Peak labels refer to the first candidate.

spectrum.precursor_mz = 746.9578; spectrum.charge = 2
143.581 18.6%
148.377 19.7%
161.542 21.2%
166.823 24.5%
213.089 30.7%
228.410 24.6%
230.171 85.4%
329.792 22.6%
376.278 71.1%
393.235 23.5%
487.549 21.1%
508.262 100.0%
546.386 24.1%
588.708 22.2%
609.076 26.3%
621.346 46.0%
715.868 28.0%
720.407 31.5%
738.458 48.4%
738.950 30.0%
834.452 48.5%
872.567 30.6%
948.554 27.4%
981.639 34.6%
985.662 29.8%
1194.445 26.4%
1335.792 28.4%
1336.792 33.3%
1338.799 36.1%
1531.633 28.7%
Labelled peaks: 376.278 y1 +K[+229.1629], 546.386 y3 +AV, 872.567 y6 +VNL, 985.662 y7 +L, 393.235 b1 +[+229.1629]-Y, 508.262 b2 +D, 621.346 b3 +L, 720.407 b4 +V, 834.452 b5 +N, 738.458 parent-17(2+), 230.171 whole tag
Ranked matches: {"[+229.1629]-YDLVNLAVK[+229.1629]": "high, 99%"}
Modified residues: a TMT 6/10/11-plex tag on the N-terminus and a TMT 6/10/11-plex tag on K9
Theoretical neutral mass: 1491.9067 Da
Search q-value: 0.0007

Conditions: Origin (species): Mus musculus. The study compares brain proteomes of wobbler mice, a model of amyotrophic lateral sclerosis (ALS), with wild-type littermates. Samples were TMT-labelled, pooled and fractionated at high pH; each run is one fraction of the pooled mixture. Brain proteins digested, TMT-labelled, pooled, high-pH reversed-phase fractionated; LC-MS/MS on Q Exactive. Recorded for this sample: material: brain; tmt mix: wobbler and wild type; fraction: 5. The protein sample was treated with trypsin for digestion. Instrument = Q Exactive.